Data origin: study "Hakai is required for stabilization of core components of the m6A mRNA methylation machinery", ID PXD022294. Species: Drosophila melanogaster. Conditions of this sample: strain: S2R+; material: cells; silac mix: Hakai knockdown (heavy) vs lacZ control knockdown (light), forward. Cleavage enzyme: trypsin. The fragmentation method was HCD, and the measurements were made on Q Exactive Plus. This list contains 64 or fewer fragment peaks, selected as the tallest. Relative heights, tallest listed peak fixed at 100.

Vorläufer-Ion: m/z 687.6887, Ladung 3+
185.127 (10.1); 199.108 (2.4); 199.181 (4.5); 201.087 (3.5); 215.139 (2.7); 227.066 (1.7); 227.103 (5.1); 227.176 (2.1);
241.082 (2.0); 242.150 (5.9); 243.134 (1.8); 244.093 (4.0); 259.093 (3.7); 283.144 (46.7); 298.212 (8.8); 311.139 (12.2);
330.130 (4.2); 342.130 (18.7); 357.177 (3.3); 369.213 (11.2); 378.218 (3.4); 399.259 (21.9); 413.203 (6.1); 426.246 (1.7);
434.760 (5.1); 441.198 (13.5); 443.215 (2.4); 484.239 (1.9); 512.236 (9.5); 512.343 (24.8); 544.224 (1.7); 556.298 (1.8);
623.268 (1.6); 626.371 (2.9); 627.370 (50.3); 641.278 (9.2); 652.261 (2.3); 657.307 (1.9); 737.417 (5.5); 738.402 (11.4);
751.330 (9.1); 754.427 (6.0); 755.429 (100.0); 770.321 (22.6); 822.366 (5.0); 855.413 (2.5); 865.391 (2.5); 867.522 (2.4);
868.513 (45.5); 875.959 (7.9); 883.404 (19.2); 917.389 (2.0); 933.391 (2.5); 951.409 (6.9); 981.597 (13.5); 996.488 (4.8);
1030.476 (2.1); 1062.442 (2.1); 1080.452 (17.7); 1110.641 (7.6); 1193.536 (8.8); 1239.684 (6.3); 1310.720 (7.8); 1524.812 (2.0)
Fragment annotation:
185.127 → y(1) +R[+10.0083]
298.212 → y(2) +L
399.259 → y(3) +T
512.343 → y(4) +I
627.370 → y(5) +D
755.429 → y(6) +Q
378.218 → y(6)(2+)
868.513 → y(7) +I
434.760 → y(7)(2+)
981.597 → y(8) +L
1110.641 → y(9) +E
1239.684 → y(10) +E
1310.720 → y(11) +A
1524.812 → y(13) +DV
875.959 → y(15)(2+) +PE
311.139 → b(2) +FY
652.261 → b(5) +PED
751.330 → b(6) +V
822.366 → b(7) +A
951.409 → b(8) +E
1080.452 → b(9) +E
1193.536 → b(10) +L
737.417 → y(6)-H2O
738.402 → y(6)-NH3
369.213 → y(6)-H2O(2+)
426.246 → y(7)-NH3(2+)
933.391 → b(8)-H2O
1062.442 → b(9)-H2O
283.144 → a(2)
199.108 → int. PE-CO
199.181 → int. LI-CO
201.087 → int. AE
215.139 → int. IT
227.103 → int. PE
227.176 → int. LI
241.082 → int. EE-H2O
242.150 → int. IQ
243.134 → int. EL
244.093 → int. QD
259.093 → int. EE
330.130 → int. AEE
342.130 → int. PED
357.177 → int. IQD
441.198 → int. PEDV
443.215 → int. AEEL
512.236 → int. PEDVA
641.278 → int. PEDVAE
Likeliest peptide: FYPEDVAEELIQDITLR[+10.0083], 99%
Molecular formula: C87[13C]6H143N17[15N]4O31; Calculated monoisotopic mass: 2060.0342 Da; Error: +4.9 ppm; Bond coverage: 14 of 16; Neutral mass: 2060.044 Da; Residues whose order the peaks leave open: F1-Y2, P3-E4